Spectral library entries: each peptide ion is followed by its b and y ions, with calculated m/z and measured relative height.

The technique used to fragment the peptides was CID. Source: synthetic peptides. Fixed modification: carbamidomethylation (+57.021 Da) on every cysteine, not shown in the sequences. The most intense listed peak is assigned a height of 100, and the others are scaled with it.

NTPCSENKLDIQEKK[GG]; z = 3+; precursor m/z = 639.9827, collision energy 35
	(216.098,8.5) (b2)
	(261.156,4.3) (y1)
	(380.222,2.1) (y5^2)
	(389.251,4.3) (y2)
	(494.277,2.1) (y7^2)
	(518.293,6.4) (y3)
	(580.256,6.4) (b10^2)
	(615.346,10.6) (y9^2)
	(646.352,4.3) (y4)
	(700.827,2.1) (b12^2)
	(723.383,4.3) (y11^2)
	(759.436,6.4) (y5)
	(765.349,2.1) (b13^2)
	(803.299,6.4) (b7)
	(829.396,4.3) (b14^2)
	(851.925,100.0) (y13^2)
	(874.463,6.4) (y6)
	(902.449,2.1) (y14^2)

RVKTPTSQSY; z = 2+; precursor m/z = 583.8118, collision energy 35
	(182.081,8.0) (y1)
	(256.177,8.0) (b2)
	(269.113,18.0) (y2)
	(342.214,3.0) (b6^2)
	(384.272,40.0) (b3)
	(385.730,11.0) (b7^2)
	(397.172,10.0) (y3)
	(449.759,43.0) (b8^2)
	(484.204,100.0) (y4)
	(485.319,46.0) (b4)
	(493.275,62.0) (b9^2)
	(505.761,2.0) (y9^2)
	(682.304,70.0) (y6)
	(683.420,47.0) (b6)
	(770.452,28.0) (b7)
	(783.352,21.0) (y7)
	(898.510,27.0) (b8)
	(911.447,4.0) (y8)
	(985.543,1.0) (b9)
	(1010.515,4.0) (y9)

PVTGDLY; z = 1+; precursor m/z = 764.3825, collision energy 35
	(295.165,2.0) (y2)
	(298.176,6.0) (b3)
	(355.198,8.0) (b4)
	(470.225,44.0) (b5)
	(568.261,24.0) (y5)
	(583.309,100.0) (b6)
	(667.330,2.0) (y6)

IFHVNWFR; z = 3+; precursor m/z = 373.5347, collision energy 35
	(175.119,4.0) (y1)
	(199.613,2.0) (b3^2)
	(254.637,2.0) (y3^2)
	(261.160,3.0) (b2)
	(306.169,5.0) (b5^2)
	(311.658,2.0) (y4^2)
	(322.187,7.0) (y2)
	(361.193,2.0) (y5^2)
	(398.219,3.0) (b3)
	(399.208,3.0) (b6^2)
	(429.722,10.0) (y6^2)
	(497.287,1.0) (b4)
	(503.256,100.0) (y7^2)
	(508.267,9.0) (y3)
	(611.330,1.0) (b5)
	(622.310,2.0) (y4)
	(721.378,2.0) (y5)

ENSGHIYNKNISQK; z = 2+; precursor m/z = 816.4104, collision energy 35
	(275.171,3.0) (y2)
	(362.203,35.0) (y3)
	(458.201,1.0) (b8^2)
	(475.287,10.0) (y4)
	(522.249,1.0) (b9^2)
	(525.205,23.0) (b5)
	(554.311,3.0) (y9^2)
	(579.270,2.0) (b10^2)
	(589.330,24.0) (y5)
	(622.841,15.0) (y10^2)
	(635.812,3.0) (b11^2)
	(638.289,43.0) (b6)
	(651.352,20.0) (y11^2)
	(679.328,7.0) (b12^2)
	(694.868,40.0) (y12^2)
	(717.425,35.0) (y6)
	(743.358,55.0) (b13^2)
	(751.889,55.0) (y13^2)
	(801.353,18.0) (b7)
	(831.468,27.0) (y7)
	(915.396,13.0) (b8)
	(994.532,100.0) (y8)
	(1043.490,11.0) (b9)
	(1107.616,43.0) (y9)
	(1157.533,4.0) (b10)
	(1244.675,6.0) (y10)
	(1270.617,35.0) (b11)
	(1301.696,3.0) (y11)
	(1357.650,7.0) (b12)
	(1388.728,2.0) (y12)
	(1485.708,3.0) (b13)